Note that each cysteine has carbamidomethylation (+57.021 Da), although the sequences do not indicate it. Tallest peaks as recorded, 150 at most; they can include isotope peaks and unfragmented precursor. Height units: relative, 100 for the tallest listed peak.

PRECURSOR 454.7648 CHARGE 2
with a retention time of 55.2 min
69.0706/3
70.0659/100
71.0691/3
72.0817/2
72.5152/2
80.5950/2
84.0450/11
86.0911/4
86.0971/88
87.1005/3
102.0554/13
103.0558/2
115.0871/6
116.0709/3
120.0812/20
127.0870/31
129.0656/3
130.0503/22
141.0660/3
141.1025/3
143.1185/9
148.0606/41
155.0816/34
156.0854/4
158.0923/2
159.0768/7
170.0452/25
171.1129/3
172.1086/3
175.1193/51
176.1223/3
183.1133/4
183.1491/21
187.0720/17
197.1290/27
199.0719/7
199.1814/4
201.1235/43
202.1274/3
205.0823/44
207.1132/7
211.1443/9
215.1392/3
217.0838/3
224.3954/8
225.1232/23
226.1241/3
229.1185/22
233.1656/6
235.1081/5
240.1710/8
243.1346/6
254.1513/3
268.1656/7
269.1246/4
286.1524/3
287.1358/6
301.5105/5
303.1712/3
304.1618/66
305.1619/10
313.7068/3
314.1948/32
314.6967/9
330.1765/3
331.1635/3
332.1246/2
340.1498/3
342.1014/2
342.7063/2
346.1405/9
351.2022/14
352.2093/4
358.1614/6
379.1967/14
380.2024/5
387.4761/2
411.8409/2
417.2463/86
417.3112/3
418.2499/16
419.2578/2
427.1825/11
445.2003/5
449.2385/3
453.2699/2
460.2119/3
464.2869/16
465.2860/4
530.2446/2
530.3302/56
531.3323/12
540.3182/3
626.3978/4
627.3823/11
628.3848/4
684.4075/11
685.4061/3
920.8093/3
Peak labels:
  70.0659 P immonium
  71.0691 P immonium iso1
  84.0450 a1
  86.0971 L/I immonium
  87.1005 L/I immonium iso1
  102.0554 E immonium
  127.0870 int GP-CO
  143.1185 int LG-CO
  155.0816 int GP
  156.0854 int GP iso1
  158.0923 y1-NH3
  171.1129 int LG
  175.1193 y1
  176.1223 y1 iso1
  183.1491 int PL-CO
  197.1290 a2
  207.1132 b2-H2O
  211.1443 int PL
  215.1392 int LE-CO
  225.1232 b2
  226.1241 b2 iso1
  243.1346 int LE
  254.1513 a3
  268.1656 int LGP
  286.1524 y2-H2O
  287.1358 y2-NH3
  304.1618 y2
  305.1619 y2 iso1
  314.1948 y5++
  314.6967 y5++ iso1
  342.7063 y6++
  351.2022 a4
  352.2093 a4 iso1
  379.1967 b4
  380.2024 b4 iso1
  417.2463 y3
  418.2499 y3 iso1
  453.2699 int PLLE
  530.3302 y4
  531.3323 y4 iso1
  627.3823 y5
  628.3848 y5 iso1
  684.4075 y6
  685.4061 y6 iso1
Proposed peptides:
- (-17.03)-QLGPLLER (99%)
Mods: cyclisation to pyroglutamate on the N-terminus
Formula: C41H69N11O12
Mass error: +2.6 ppm
Explained intensity: 66%
Species: Streptomyces peucetius
Precursor neutral mass: 907.515 Da

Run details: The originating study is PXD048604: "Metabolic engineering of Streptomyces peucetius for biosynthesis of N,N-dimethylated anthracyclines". The material is from Streptomyces peucetius subsp. caesius. Proteins were cut into peptides with trypsin. Note that the data were acquired on Q Exactive HF with HCD fragmentation.